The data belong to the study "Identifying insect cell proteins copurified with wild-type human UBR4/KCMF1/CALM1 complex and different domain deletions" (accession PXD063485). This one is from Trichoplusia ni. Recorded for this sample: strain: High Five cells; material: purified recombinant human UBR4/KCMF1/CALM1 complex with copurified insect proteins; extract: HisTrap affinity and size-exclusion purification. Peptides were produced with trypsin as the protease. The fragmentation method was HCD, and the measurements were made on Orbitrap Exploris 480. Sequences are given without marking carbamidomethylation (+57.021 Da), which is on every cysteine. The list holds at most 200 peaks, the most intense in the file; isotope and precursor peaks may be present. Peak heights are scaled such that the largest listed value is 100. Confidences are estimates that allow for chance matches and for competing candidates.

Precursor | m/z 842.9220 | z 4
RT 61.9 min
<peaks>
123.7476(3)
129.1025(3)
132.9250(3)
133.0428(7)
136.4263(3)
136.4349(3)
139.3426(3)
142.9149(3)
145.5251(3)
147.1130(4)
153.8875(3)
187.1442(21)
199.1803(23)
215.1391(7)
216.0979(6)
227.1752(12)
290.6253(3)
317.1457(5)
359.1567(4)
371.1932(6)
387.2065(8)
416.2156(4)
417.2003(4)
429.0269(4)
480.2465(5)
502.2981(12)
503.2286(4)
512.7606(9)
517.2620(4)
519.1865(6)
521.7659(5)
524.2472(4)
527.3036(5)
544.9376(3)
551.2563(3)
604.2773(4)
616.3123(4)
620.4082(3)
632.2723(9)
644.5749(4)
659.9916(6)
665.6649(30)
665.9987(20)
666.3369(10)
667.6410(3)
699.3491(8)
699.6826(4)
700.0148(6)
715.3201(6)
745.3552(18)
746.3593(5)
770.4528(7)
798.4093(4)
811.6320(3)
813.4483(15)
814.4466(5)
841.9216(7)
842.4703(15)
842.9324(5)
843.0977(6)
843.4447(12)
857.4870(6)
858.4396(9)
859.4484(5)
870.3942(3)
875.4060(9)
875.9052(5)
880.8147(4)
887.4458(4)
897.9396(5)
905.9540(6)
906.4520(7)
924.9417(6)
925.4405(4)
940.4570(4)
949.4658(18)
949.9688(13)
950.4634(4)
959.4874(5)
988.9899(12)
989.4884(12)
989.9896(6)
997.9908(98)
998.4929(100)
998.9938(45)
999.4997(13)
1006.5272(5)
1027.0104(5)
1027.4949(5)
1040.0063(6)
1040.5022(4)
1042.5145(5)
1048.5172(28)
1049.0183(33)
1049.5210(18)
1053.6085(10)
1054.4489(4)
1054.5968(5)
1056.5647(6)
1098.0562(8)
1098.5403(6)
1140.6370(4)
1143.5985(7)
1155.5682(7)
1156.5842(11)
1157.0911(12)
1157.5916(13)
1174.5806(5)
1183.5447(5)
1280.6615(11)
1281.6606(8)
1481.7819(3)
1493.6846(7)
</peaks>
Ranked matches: {"LLCTQEITTNVTPSQSDTVHSDKPVDQQVK": "99%"}
Calculated monoisotopic mass: 3367.6566 Da; Explained intensity: 71%; Bonds covered: 18 of 29; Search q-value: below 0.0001; Protein: Centrosome-associated zinc finger protein CP190 (LOC113503303, A0A7E5WJU0); Protein positions: 999-1028; Species: Trichoplusia ni; Precursor neutral mass: 3367.659 Da; Stretches of unproven order: T4-Q5, T9-N10, Q15-S16, D17-V19, D22-K23, P24-D26, Q27-V29
Marked peaks:
  129.1025 y1-18
  133.0428 imm(C(cam))
  147.1130 y1
  187.1442 internal IT-28
  199.1803 a2
  215.1391 internal IT
  216.0979 internal TN
  227.1752 b2
  317.1457 internal TTN
  359.1567 internal TQE
  371.1932 internal QEI
  387.2065 b3
  416.2156 internal TTNV
  502.2981 y4
  503.2286 internal LCTQ
  519.1865 internal CTQE
  616.3123 b5
  665.6649 y18^3+
  665.9987 y18^3+ M+1
  666.3369 y18^3+ M+2
  699.3491 y19^3+
  699.6826 y19^3+ M+1
  700.0148 y19^3+ M+2
  745.3552 b6
  746.3593 b6 M+1
  798.4093 y14^2+
  813.4483 y7
  814.4466 y7 M+1
  858.4396 b7
  859.4484 b7 M+1
  905.9540 y16^2+
  906.4520 y16^2+ M+1
  940.4570 y17-18^2+
  949.4658 y17^2+
  949.9688 y17^2+ M+1
  950.4634 y17^2+ M+2
  959.4874 b8
  988.9899 y18-18^2+
  989.4884 y18-18^2+ M+1
  989.9896 y18-18^2+ M+2
  997.9908 y18^2+
  998.4929 y18^2+ M+1
  998.9938 y18^2+ M+2
  999.4997 y18^2+ M+3
  1040.0063 y19-17^2+
  1040.5022 y19-17^2+ M+1
  1048.5172 y19^2+
  1049.0183 y19^2+ M+1
  1049.5210 y19^2+ M+2
  1056.5647 y9
  1098.0562 y20^2+
  1143.5985 y10
  1174.5806 b10
  1280.6615 y11
  1281.6606 y11 M+1